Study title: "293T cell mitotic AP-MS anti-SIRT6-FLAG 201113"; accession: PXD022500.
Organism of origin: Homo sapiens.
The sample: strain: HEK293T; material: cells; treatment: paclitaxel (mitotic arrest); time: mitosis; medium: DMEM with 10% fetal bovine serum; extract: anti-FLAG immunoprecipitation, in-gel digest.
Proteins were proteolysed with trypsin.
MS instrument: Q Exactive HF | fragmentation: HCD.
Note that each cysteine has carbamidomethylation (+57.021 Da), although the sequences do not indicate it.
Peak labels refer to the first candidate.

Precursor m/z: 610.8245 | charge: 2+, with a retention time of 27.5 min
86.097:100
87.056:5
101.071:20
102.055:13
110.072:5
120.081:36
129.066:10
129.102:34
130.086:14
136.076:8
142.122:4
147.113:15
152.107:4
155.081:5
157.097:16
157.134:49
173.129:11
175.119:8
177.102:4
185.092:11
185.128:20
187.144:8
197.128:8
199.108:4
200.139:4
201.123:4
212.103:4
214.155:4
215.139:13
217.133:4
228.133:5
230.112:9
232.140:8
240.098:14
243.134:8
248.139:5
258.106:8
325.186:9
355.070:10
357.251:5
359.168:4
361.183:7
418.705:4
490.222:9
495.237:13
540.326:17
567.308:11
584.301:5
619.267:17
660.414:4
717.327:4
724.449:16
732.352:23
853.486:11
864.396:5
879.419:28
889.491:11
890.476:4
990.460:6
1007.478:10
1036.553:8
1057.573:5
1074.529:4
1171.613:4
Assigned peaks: 86.10 is imm(L/I), 87.06 is imm(N), 120.08 is imm(F), 129.10 is y1-18, 130.09 is y1-17, 147.11 is y1, 157.10 is a2, 185.09 is b2, 357.25 is y3, 359.17 is b6^2, 567.31 is y9^2, 660.41 is y5, 717.33 is b6, 864.40 is b7, 889.49 is y7, 1036.55 is y8, 1074.53 is b9
Sequence: SPFNDRFPLK
Chance of being right: 0.99
Molecular formula: C57H85N15O15; Precursor mass error: -0.4 ppm; Backbone bonds with an ion: 7 of 9; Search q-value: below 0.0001